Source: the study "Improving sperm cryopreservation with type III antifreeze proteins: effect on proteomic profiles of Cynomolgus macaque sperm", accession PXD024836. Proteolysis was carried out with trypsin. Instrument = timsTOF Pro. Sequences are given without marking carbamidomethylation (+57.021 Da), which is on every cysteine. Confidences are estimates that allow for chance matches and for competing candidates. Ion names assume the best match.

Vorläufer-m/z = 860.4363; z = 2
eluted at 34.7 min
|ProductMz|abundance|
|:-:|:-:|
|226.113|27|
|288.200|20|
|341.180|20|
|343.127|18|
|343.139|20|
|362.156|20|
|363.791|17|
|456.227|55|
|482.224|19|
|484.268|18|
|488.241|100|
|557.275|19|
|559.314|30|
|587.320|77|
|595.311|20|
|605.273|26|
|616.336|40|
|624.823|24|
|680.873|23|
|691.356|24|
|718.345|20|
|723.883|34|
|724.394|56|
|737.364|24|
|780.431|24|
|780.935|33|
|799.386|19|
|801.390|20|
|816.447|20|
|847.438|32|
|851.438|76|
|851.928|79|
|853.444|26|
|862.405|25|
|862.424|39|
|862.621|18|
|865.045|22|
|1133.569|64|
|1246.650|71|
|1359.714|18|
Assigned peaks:
ion	m/z
b3-H2O	343.139
b4-H2O	456.227
y4	488.241
b5	587.320
y5	616.336
y13^2+	723.883
y14^2+	780.431
y14^2+ isotope	780.935
b7-H2O	799.386
y7	816.447
prec-H2O^2+	851.438
prec-NH3^2+	851.928
y10	1133.569
y11	1246.650
Best hit: CISLLTESSLKPTDR (confidence 99%)
Precursor error: -17.0 ppm | Explained intensity: 53% | Bonds covered: 7 of 14 | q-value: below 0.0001 | Measured neutral mass: 1718.858 Da | Order not shown by the fragments: S3-L4, T6-S8, S9-L10, P12-R15